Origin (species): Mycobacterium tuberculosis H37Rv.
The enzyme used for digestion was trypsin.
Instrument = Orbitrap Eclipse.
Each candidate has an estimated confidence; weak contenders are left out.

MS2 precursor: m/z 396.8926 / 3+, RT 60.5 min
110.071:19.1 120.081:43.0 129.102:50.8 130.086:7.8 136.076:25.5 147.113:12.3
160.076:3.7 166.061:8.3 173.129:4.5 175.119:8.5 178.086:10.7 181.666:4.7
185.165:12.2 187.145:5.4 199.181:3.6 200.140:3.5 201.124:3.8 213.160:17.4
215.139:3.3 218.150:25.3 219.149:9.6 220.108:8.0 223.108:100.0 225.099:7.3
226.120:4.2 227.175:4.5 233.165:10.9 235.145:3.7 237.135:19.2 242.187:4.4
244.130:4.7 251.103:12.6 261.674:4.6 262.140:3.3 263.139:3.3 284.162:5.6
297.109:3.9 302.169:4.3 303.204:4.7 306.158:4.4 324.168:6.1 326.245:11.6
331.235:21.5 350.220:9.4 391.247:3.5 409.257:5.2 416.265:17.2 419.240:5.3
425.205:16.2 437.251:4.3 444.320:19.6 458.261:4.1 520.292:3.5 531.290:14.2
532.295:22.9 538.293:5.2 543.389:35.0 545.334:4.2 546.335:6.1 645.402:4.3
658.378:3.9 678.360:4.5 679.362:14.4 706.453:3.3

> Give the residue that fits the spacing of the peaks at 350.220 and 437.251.
Between the peaks lies a gap of 87.031, matching serine (S), for which the residue mass is 87.032.

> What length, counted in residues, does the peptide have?
Peptide length = 10 residues.

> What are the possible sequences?
1. IVHSITIKDY - 99%

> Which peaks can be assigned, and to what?
110.071: H immonium; 136.076: Y immonium; 185.165: a2; 213.160: b2; 297.109: y2; 350.220: b3; 409.257: a4; 419.240: b4-H2O; 425.205: y3; 437.251: b4; 538.293: y4
Apparently also in the isolation window: SYVLLAK, charge 2, m/z 397.24; its peaks: 147.113: y1; 218.150: y2; 251.103: b2; 331.235: y3; 444.320: y4; 543.389: y5; 706.453: y6